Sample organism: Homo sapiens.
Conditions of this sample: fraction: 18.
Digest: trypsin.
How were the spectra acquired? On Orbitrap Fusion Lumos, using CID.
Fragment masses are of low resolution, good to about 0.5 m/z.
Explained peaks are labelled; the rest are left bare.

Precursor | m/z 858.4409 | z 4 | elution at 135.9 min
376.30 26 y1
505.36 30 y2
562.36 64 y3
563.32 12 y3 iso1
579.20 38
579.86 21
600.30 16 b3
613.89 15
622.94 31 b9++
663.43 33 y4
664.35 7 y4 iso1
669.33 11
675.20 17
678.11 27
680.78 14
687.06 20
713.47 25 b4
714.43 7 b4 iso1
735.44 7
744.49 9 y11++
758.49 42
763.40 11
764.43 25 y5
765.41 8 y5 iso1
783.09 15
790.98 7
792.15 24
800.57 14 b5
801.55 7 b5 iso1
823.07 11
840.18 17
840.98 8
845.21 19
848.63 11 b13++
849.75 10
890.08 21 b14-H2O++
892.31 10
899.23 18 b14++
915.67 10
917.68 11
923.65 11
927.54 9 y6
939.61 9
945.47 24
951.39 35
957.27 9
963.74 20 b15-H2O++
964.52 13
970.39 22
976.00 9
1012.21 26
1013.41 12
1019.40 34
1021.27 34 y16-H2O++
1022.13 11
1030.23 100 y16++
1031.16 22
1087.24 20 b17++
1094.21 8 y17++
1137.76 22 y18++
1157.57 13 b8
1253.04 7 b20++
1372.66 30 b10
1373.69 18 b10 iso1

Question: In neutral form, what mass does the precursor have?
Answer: Multiplying (m/z − 1.00728) by 4 gives a neutral mass of 3429.734 Da.

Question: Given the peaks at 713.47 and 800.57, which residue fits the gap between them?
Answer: Observed 87.10, residue mass 87.03, matched to serine (S).

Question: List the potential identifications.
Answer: [TMT6plex]-ALWLSDNQSQPLLTFQTDTDYTTGEK[TMT6plex]
How sure: 99%

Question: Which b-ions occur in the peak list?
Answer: b3, b4, b5, b8, b9, b10, b13, b14, b17 and b20.

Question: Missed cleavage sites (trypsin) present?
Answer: None were missed.